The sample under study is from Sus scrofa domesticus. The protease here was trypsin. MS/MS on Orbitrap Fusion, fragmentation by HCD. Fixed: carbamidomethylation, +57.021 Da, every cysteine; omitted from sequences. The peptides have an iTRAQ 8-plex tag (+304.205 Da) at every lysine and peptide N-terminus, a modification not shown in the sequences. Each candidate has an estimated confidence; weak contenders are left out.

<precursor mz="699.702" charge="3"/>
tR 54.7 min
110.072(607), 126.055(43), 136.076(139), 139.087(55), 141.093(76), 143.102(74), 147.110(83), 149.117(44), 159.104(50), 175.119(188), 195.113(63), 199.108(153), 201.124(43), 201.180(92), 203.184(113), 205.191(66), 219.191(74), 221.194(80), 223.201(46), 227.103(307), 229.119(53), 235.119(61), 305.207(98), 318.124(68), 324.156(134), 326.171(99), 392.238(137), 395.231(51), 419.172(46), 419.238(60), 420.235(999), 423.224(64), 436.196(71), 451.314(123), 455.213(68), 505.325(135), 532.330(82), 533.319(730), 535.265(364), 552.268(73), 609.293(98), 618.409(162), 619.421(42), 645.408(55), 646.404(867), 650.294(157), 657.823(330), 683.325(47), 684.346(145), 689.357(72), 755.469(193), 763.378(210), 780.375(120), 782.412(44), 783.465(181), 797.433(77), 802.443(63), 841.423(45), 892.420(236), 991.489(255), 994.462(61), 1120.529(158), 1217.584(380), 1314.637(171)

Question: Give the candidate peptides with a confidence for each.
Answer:
1. DILHPPEVELDVTCR	very strong

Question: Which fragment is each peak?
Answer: y1 at 175.119 | y3 at 436.196 | y4 at 535.265 | y5 at 650.294 | y6 at 763.378 | y7 at 892.420 | y8 at 991.489 | y9 at 1120.529 | y10 at 1217.584 | y10++ at 609.293 | y11 at 1314.637 | y11++ at 657.823 | b1 at 420.235 | b2 at 533.319 | b3 at 646.404 | b4 at 783.465 | b4++ at 392.238 | y2-NH3 at 318.124 | y3-NH3 at 419.172 | a2 at 505.325 | a3 at 618.409 | a4 at 755.469 | int(PP) at 195.113 | int(PE-CO) at 199.108 | int(VT) at 201.124 | int(PE) at 227.103 | int(EV) at 229.119 | int(HP) at 235.119 | int(PPE) at 324.156 | int(PEV) at 326.171 | int(PPEV) at 423.224 | int(PEVE) at 455.213 | int(PPEVE) at 552.268 | int(PEVELD) at 683.325 | Imm-H at 110.072

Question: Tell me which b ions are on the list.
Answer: b1, b2, b3 and b4.

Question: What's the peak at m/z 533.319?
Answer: The signal at m/z 533.319 is annotated b2: the first 2 residues (DI), charge 1+.